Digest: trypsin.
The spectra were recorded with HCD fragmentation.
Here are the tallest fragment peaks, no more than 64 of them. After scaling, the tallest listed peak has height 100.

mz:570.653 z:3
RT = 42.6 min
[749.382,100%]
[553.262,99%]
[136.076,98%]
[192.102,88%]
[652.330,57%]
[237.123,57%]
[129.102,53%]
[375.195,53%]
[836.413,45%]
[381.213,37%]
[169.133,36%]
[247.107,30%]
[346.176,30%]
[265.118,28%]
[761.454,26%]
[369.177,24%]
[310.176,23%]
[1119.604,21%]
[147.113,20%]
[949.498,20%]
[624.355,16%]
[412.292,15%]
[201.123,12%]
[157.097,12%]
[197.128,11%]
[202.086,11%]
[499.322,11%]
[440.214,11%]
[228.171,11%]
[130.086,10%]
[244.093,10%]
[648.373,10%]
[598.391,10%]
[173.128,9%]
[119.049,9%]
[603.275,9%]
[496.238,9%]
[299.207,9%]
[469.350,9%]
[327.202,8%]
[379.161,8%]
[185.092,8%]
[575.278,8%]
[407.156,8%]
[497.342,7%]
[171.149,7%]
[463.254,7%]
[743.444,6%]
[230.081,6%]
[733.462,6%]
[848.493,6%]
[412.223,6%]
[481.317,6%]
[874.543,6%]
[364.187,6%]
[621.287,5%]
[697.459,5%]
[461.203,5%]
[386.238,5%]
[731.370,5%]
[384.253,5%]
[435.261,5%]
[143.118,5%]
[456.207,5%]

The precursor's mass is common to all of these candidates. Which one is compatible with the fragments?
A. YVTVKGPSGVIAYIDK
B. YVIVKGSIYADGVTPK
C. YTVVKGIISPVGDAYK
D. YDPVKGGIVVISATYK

Pick C, YTVVKGIISPVGDAYK. How many b and y ions does each candidate match? 6 for A, 1 for B, 18 for C and 2 for D.

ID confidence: 99%
Interpreted peaks:
y1 147.113
y2 310.176
y3 381.213
y4 496.238
y5 553.262
y6 652.330
y7 749.382
y7 2+ 375.195
y8 836.413
y9 949.498
y11 1119.604
y12 2+ 624.355
b2 265.118
b3 364.187
b4 463.254
b6 648.373
b7 761.454
b8 874.543
y1-H2O 129.102
y1-NH3 130.086
y7-H2O 731.370
b2-H2O 247.107
b3-H2O 346.176
b7-H2O 743.444
a2 237.123
a4 435.261
a7 733.462
internal-VG 157.097
internal-PV-CO 169.133
internal-TV-CO 173.128
internal-SP 185.092
internal-PV 197.128
internal-TV 201.123
internal-VK 228.171
internal-GDA 244.093
internal-KGI 299.207
internal-PVGD 369.177
internal-GDAY 407.156
internal-KGII 412.292
internal-PVGDA 440.214
internal-PVGDAY 603.275
imm Y 136.076